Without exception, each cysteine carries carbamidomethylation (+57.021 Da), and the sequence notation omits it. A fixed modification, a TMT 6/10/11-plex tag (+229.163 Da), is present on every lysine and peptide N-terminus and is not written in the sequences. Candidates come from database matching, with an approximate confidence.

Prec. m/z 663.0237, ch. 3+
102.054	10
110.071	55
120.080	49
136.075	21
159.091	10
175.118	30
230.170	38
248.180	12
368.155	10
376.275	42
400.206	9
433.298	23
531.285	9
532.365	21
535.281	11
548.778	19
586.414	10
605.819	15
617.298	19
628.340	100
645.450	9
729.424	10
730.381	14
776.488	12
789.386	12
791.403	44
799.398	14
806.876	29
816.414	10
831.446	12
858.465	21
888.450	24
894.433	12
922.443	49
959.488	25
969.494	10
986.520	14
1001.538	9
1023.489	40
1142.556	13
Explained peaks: 175.118 (y_1 +R); 729.424 (y_6); 858.465 (y_7 +E); 986.520 (y_8 +Q); 617.298 (b_3 +EEE); 730.381 (b_4 +L); 888.450 (b_6 +SA); 1001.538 (b_7 +L); 969.494 (y_8-NH3); 799.398 (b_5-H2O); 102.054 (imm(E)); 230.170 (cleaved tag)
Candidate: EEELSALQEQLELAR 0.99
Monoisotopic mass: 1986.0472 Da; Intensity explained: 24%; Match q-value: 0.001; Observed mass: 1986.049 Da

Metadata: Taxonomy: Felis catus. Experimental condition: material: kidney cortex. Proteins were cut into peptides with trypsin. Tandem mass spectra were obtained on Orbitrap Fusion Lumos.